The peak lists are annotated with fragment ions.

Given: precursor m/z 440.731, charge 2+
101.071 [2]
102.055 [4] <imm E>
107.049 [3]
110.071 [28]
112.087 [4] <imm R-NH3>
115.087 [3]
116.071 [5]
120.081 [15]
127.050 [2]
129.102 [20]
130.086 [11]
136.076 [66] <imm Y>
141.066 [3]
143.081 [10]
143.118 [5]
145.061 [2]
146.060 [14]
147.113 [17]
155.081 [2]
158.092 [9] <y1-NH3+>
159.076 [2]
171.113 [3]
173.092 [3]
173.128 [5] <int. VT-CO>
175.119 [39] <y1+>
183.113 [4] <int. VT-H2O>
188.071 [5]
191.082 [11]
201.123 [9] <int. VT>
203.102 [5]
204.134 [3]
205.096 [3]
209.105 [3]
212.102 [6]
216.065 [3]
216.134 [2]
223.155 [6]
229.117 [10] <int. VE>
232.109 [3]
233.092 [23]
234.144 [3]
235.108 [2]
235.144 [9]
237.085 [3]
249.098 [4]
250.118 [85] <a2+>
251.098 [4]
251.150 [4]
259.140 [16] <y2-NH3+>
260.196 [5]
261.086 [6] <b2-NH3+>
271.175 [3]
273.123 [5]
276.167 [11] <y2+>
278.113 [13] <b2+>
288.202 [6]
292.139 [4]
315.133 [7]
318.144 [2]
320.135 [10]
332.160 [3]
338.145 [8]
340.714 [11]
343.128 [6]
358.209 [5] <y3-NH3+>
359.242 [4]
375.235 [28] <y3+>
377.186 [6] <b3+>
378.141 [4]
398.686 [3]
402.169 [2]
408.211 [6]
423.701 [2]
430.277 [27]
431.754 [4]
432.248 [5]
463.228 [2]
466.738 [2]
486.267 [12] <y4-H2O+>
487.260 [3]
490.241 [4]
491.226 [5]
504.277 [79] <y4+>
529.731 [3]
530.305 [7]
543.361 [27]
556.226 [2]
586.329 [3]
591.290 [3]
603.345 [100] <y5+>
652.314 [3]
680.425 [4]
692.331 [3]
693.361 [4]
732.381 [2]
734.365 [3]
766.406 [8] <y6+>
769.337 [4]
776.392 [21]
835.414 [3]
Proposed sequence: NYVEVTR - 0.99
Modifications: none; Intensity explained: 52%; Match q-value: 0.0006; From protein: Metaxin-1 (MTX1, Q13505); Protein positions: 267-273
Apparently also in the isolation window: EAHLAALR, 2+, precursor 440.75. Ions: 288.202 (y2+); 338.145 (b3+); 359.242 (y3+); 430.277 (y4+); 543.361 (y5+)

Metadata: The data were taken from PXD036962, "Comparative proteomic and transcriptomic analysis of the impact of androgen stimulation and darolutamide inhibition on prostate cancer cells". Sample from Homo sapiens. The proteins underwent trypsin digestion. Instrument and fragmentation method: Q Exactive Plus, HCD.